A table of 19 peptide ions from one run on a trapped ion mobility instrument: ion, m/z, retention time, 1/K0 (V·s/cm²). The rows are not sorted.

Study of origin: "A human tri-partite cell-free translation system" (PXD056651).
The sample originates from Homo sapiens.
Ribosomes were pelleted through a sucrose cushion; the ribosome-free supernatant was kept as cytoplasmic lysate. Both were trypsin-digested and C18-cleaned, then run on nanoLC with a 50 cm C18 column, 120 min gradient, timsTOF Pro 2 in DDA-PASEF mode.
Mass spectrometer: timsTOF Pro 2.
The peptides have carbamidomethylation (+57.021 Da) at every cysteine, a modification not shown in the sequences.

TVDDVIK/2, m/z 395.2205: 27.3 min, 1/K0 0.750
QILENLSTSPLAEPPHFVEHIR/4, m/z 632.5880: 80.7 min, 1/K0 0.889
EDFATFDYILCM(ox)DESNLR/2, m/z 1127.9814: 102.7 min, 1/K0 1.216
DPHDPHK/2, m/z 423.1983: 0.6 min, 1/K0 0.737
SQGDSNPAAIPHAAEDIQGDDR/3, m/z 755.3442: 45.3 min, 1/K0 0.893
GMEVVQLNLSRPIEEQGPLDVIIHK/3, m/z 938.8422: 95.8 min, 1/K0 1.098
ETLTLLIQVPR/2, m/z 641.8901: 91.7 min, 1/K0 0.943
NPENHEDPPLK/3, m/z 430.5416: 16.2 min, 1/K0 0.766
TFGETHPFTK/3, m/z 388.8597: 29.7 min, 1/K0 0.720
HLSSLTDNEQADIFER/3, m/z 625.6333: 59.1 min, 1/K0 0.827
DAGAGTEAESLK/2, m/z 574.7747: 22.5 min, 1/K0 0.866
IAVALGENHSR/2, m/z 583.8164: 28.3 min, 1/K0 0.912
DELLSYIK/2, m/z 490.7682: 71.4 min, 1/K0 0.839
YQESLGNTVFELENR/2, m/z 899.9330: 76.4 min, 1/K0 1.113
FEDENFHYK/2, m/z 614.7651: 32.2 min, 1/K0 0.915
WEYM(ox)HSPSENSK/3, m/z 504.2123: 19.7 min, 1/K0 0.741
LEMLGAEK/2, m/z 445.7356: 39.5 min, 1/K0 0.777
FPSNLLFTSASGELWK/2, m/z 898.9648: 103.9 min, 1/K0 1.159
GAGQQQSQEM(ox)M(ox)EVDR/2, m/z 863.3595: 12.9 min, 1/K0 1.020